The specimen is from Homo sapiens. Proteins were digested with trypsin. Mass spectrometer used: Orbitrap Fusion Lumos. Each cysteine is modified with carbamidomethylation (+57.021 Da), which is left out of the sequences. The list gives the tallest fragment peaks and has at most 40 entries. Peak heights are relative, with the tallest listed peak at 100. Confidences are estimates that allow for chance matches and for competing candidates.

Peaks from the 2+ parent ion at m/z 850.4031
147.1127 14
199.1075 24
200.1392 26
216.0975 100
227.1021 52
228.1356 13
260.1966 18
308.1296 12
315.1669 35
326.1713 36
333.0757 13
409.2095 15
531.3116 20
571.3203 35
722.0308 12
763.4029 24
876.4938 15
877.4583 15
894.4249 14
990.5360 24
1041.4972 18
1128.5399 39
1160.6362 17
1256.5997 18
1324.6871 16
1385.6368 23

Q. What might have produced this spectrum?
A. TNVEQSFMTMAAEIK, probability 99%

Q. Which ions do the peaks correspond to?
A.
| m/z | ion |
|---|---|
| 147.1127 | y1 +K |
| 260.1966 | y2 +I |
| 531.3116 | y5 +AAE |
| 763.4029 | y7 +TM |
| 1041.4972 | y9 +FM |
| 1128.5399 | y10 +S |
| 1256.5997 | y11 +Q |
| 1385.6368 | y12 +E |
| 216.0975 | b2 +TN |
| 315.1669 | b3 +V |

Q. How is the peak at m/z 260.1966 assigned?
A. The peak at m/z 260.1966 is y2: the last 2 residues (IK), charge 1+.

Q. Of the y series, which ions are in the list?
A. y1, y2, y5, y7, y9, y10, y11 and y12.